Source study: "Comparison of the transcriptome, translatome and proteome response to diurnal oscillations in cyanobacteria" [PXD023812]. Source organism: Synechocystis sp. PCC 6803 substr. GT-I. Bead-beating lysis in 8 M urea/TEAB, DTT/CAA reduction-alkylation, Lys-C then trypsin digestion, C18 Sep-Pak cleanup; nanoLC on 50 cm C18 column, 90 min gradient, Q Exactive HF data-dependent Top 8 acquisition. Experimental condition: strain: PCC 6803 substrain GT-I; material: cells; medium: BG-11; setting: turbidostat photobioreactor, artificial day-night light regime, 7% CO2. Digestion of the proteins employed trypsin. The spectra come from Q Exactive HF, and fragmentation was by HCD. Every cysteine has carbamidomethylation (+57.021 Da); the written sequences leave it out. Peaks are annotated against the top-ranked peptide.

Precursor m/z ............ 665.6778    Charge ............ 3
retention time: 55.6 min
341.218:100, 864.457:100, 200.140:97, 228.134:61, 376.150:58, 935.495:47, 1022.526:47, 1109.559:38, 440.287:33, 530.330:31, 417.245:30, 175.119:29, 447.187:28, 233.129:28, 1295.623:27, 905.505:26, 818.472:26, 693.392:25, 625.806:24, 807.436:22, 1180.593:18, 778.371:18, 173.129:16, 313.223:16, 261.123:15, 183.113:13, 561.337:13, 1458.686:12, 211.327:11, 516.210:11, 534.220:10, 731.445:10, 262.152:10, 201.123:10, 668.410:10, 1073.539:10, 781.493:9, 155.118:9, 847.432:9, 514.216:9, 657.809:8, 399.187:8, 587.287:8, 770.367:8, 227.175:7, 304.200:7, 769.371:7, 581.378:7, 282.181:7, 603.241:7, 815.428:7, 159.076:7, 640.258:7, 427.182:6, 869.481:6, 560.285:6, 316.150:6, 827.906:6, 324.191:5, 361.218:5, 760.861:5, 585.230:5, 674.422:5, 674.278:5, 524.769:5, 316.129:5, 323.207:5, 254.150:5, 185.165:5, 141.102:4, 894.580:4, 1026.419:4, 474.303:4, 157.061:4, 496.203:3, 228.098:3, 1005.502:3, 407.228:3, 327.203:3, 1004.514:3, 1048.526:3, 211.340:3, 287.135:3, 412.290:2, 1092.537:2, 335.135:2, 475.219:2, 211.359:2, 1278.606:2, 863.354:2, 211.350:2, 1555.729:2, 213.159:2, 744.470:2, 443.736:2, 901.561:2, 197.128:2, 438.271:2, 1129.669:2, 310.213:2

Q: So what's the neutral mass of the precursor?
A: 1994.012 Da, the result of (m/z minus 1.00728) times 3.

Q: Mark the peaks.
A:
ion	m/z
b3	341.218
y7	864.457
a2	200.140
b2	228.134
internal PYD	376.150
y8	935.495
y9	1022.526
y10	1109.559
b4	440.287
y4	530.330
y3	417.245
y1	175.119
internal PYDA	447.187
internal PY-CO	233.129
y12	1295.623
y5	693.392
y6	807.436
y11	1180.593
y14^2	778.371
a3	313.223
internal PY	261.123
y13	1458.686
internal PYDAS	534.220
y7-NH3	847.432
internal LL	227.175
y14-H2O^2	769.371
b7	815.428
internal AS	159.076
y15^2	827.906
b3-NH3	324.191
b3-H2O	323.207
internal LV-CO	185.165
y9-NH3	1005.502
y9-H2O	1004.514
y2-NH3	287.135
a4	412.290
y10-NH3	1092.537
internal GNY	335.135
internal VPYD	475.219
y12-NH3	1278.606
y14	1555.729
internal LV	213.159
internal VP	197.128
internal LVP	310.213

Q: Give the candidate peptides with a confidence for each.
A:
#1 NLLVPYDASSAGNYLIER [very high]
Further peaks fit a co-eluting peptide: LSAYLLSPIVPR/2 at m/z 664.90, with b2 201.123, y5 581.378, y6 668.410, y7 781.493, y8 894.580